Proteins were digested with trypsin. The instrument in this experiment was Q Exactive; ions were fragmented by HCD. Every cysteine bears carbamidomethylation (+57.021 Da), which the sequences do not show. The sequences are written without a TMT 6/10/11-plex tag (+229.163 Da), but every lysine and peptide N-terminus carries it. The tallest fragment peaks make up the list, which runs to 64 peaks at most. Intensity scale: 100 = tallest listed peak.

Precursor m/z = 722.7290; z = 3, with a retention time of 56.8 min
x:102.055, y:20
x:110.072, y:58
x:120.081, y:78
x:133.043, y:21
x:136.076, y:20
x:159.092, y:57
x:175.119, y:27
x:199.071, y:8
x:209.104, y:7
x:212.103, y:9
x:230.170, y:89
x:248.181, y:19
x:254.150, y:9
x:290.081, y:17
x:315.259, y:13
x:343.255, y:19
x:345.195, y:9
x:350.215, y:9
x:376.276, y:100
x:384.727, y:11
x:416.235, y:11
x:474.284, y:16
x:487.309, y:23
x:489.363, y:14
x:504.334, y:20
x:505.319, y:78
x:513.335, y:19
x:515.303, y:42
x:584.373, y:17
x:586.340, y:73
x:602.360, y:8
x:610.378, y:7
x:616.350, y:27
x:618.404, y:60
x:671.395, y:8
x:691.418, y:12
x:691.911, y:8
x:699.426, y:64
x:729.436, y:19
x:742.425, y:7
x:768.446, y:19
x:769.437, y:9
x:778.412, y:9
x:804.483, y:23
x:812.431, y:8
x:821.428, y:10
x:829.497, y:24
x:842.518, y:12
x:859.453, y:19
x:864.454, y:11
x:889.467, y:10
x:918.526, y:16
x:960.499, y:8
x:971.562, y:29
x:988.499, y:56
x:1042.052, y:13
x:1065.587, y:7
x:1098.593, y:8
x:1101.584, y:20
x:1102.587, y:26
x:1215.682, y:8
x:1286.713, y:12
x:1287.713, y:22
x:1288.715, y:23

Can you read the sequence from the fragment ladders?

The precursor's neutral mass is 2165.165 Da, given m/z 722.7290 and charge 3+.

For the y series, read from the C-terminus and start from water plus a proton (19.018):
y1 376.276: +357.258 = K(+229.16)
y2 505.319: +129.043 = E
y3 618.404: +113.085 = L/I
y4 804.483: +186.079 = W
y5 918.526: +114.043 = N
y6 1065.587: +147.061 = F
End of the y ladder to MH+: 1100.59 = a gap of unknown composition

With a proton (1.007) as the starting point, the b ladder from the N-terminus reads:
b1 345.195: +344.188 = D with the terminal +229.16
b2 416.235: +71.040 = A
b3 515.303: +99.068 = V
b4 586.340: +71.037 = A
b5 699.426: +113.086 = L/I
b6 859.453: +160.027 = C(+57.02)
b7 988.499: +129.046 = E
b8 1101.584: +113.085 = L/I

The matched peptide reads DAVALCELFNWLEK and has a calculated mass of 2165.160 Da. The mass differences alone cannot distinguish L from I.

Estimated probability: 99%
Identified fragments: E immonium (102.055), F immonium (120.081), C(cam) immonium (133.043), W immonium (159.092), whole tag (230.170), int CE (290.081), b1 (345.195), y1 (376.276), b2 (416.235), a3 (487.309), y2 (505.319), b3 (515.303), b4 (586.340), y3 (618.404), b5 (699.426), y4 (804.483), b6 (859.453), y5 (918.526), a7 (960.499), b7 (988.499), y6 (1065.587), b8 (1101.584)
Probably mixed in: LASDLLEWIR, 2+, precursor 722.92. Ions: y1 (175.119), y3 (474.284), b4 (616.350), b5 (729.436), y6 (829.497), b6 (842.518), b7 (971.562), y9 (1102.587)